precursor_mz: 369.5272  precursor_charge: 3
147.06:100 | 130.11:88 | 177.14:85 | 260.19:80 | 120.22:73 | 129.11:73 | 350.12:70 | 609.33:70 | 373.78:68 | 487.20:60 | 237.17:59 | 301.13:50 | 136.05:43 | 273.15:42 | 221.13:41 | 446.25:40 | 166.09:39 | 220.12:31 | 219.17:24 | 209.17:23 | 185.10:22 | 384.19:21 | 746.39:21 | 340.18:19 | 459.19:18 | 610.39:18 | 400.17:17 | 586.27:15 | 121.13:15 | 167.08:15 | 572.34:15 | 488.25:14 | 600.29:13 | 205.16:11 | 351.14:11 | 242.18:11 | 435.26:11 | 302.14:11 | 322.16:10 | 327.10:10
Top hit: YFKT[Phospho]GGILK
Confidence in the match: 0.98
Molecular formula: C50H80N11O15P; Calculated mass: 1105.5573 Da; Precursor mass error: +2.2 ppm; Explained intensity: 33%; Bond coverage: 4 of 8; Observed mass: 1105.560 Da
Ion assignments:
147.06:100 y1 | 130.11:88 none | 177.14:85 none | 260.19:80 y2 | 120.22:73 imm(F) | 129.11:73 y1-H2O | 350.12:70 none | 609.33:70 none | 373.78:68 none | 487.20:60 y5 | 237.17:59 none | 301.13:50 none | 136.05:43 imm(Y) | 273.15:42 none | 221.13:41 none | 446.25:40 none | 166.09:39 none | 220.12:31 b3(2+) | 219.17:24 none | 209.17:23 none | 185.10:22 none | 384.19:21 none | 746.39:21 none | 340.18:19 none | 459.19:18 none | 610.39:18 none | 400.17:17 none | 586.27:15 none | 121.13:15 none | 167.08:15 none | 572.34:15 none | 488.25:14 y5 13C | 600.29:13 none | 205.16:11 none | 351.14:11 none | 242.18:11 y2-H2O | 435.26:11 none | 302.14:11 none | 322.16:10 none | 327.10:10 none

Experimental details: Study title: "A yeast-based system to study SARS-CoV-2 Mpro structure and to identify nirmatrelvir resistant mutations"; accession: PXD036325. Species listed for the study: Saccharomyces cerevisiae and Caenorhabditis elegans. Conditions of this sample: strain: BY4741 pdr5 deletion; material: whole-cell lysate; medium: SC-Ura with 2% galactose; time: 6 h galactose induction. MS used: Orbitrap Fusion Lumos. Low-resolution MS/MS; allow 0.5 m/z on fragment masses.